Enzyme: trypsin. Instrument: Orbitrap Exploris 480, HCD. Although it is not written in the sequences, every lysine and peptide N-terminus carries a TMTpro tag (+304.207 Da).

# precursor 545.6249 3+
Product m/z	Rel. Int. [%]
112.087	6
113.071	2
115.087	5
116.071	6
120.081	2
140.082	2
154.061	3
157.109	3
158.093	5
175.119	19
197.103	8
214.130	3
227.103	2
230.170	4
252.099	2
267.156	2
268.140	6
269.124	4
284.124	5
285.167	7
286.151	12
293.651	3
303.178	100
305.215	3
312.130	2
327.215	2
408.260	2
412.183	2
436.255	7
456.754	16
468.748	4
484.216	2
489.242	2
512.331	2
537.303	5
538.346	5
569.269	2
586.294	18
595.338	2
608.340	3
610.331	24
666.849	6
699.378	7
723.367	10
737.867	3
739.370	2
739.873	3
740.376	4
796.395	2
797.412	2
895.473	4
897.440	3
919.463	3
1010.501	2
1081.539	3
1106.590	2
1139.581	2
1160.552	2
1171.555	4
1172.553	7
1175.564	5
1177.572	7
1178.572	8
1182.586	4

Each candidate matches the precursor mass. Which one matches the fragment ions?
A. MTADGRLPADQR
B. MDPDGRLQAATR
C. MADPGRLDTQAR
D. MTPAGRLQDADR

A - MTADGRLPADQR. Matched b and y ion counts: 13 for A, 2 for B, 2 for C and 3 for D.

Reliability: secure, 99%
Fragment ions: 112.087 is immonium R-NH3; 157.109 is y1-H2O; 158.093 is y1-NH3; 175.119 is y1; 214.130 is int. GR; 284.124 is int. PAD; 285.167 is y2-H2O; 286.151 is y2-NH3; 293.651 is y5²⁺; 303.178 is y2; 305.215 is whole tag; 327.215 is int. GRL; 408.260 is a1; 412.183 is int. PADQ; 436.255 is b1; 456.754 is y8²⁺; 468.748 is b6²⁺; 489.242 is y4; 537.303 is b2; 569.269 is y5-NH3; 586.294 is y5; 608.340 is b3; 666.849 is b10²⁺; 699.378 is y6; 723.367 is b4; 895.473 is y8-NH3; 919.463 is b6-NH3; 1010.501 is y9-NH3; 1081.539 is y10-NH3; 1182.586 is y11-NH3